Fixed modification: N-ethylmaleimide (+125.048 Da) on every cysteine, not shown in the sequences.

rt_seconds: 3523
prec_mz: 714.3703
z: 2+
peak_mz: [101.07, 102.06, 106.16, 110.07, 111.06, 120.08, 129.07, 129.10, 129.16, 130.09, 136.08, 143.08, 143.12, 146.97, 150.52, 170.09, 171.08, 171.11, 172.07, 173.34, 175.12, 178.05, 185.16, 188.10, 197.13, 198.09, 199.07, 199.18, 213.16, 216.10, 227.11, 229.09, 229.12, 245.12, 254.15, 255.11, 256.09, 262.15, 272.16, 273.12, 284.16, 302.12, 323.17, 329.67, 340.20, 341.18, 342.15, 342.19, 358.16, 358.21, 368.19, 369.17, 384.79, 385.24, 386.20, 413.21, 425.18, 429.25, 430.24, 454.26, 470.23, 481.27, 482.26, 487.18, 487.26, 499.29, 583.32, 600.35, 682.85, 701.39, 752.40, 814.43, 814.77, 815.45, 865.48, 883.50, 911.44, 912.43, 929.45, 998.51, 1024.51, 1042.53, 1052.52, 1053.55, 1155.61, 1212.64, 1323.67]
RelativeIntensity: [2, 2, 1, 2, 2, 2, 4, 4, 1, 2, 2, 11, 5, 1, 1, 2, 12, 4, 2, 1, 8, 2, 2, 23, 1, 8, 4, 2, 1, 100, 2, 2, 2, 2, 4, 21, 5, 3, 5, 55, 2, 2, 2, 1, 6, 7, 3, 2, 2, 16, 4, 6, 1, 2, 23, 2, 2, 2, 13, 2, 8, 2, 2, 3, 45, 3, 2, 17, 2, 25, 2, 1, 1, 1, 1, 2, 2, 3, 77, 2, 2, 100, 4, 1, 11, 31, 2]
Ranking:
- NTGIICTIGPASR (99%)
Mods: only the fixed ones
Chemical formula: C60H102N18O20S
Explained intensity: 84%
Backbone bonds with an ion: 10 of 12
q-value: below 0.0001
Precursor neutral mass: 1426.726 Da
Order not shown by the fragments: N1-T2, P10-A11
Matched peaks:
  216.10 b2
  1042.53 y9
  929.45 y8
  273.12 b3
  487.26 y5
  1212.64 y11
  701.39 y7
  386.20 b4
  188.10 a2
  255.11 b3-H2O
  600.35 y6
  358.21 a4
  430.24 y4
  1155.61 y10
  470.23 y5-NH3
  175.12 y1
  198.09 b2-H2O
  369.17 b4-NH3
  143.12 internal GI-CO
  272.16 internal TGI
  256.09 b3-NH3
  254.15 internal TGI-H2O
  199.07 b2-NH3
  368.19 b4-H2O
  171.11 internal GI
  262.15 y2
  499.29 b5
  912.43 y8-NH3
  342.15 internal IC
  413.21 y4-NH3
  911.44 y8-H2O
  342.19 y7-H2O 2+
  482.26 b5-NH3
  245.12 a3
  583.32 y6-NH3
  385.24 internal TGII

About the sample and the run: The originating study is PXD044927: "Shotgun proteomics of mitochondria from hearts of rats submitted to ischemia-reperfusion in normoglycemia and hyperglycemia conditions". The sample was sourced from Rattus norvegicus. Sample conditions: material: cardiac mitochondria; treatment: ex vivo ischemia-reperfusion; medium: hyperglycemic Krebs-Henseleit buffer. Enzyme: trypsin. Which instrument? Q Exactive HF.